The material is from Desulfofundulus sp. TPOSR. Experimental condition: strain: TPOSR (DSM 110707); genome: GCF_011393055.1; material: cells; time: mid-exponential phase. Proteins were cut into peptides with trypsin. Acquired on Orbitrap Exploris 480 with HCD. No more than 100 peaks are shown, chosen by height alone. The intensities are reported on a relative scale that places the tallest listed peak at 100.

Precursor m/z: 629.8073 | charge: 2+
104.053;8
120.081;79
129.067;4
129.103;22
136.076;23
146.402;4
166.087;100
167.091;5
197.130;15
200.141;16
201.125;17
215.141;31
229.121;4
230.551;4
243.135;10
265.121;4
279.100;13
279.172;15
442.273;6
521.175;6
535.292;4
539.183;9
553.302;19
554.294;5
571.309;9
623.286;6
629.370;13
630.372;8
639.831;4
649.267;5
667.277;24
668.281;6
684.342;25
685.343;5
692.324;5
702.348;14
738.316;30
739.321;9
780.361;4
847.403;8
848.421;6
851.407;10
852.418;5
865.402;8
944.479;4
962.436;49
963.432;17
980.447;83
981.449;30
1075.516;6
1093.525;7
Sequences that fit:
  EIAKEMYDIF (prob. 99%)
PTMs: none
Formula: C58H87N11O18S
Backbone bonds with an ion: 7 of 9
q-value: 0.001
Protein match: DUF499 domain-containing protein (GFC01_12375, A0A6N7ISI3)
Residues: 270-279
Precursor neutral mass: 1257.600 Da
Termini: one end was not made by the enzyme
Stretches of unproven order: E1-I2, A3-K4
Fragment assignments:
  104.053 imm. M
  120.081 imm. F
  136.076 imm. Y
  166.087 y1
  167.091 y1+i
  200.141 int(AK)
  201.125 int(DI-CO)
  215.141 a2
  229.121 int(DI)
  243.135 b2
  279.100 int(YD)
  279.172 y2
  442.273 b4
  539.183 int(EMYD)
  553.302 b5-H2O
  554.294 b5-NH3
  571.309 b5
  684.342 b6-H2O
  685.343 b6-H2O+i
  702.348 b6
  847.403 b7-H2O
  865.402 b7
  962.436 b8-H2O
  963.432 b8-H2O+i
  980.447 b8
  981.449 b8+i
  1075.516 b9-H2O
  1093.525 b9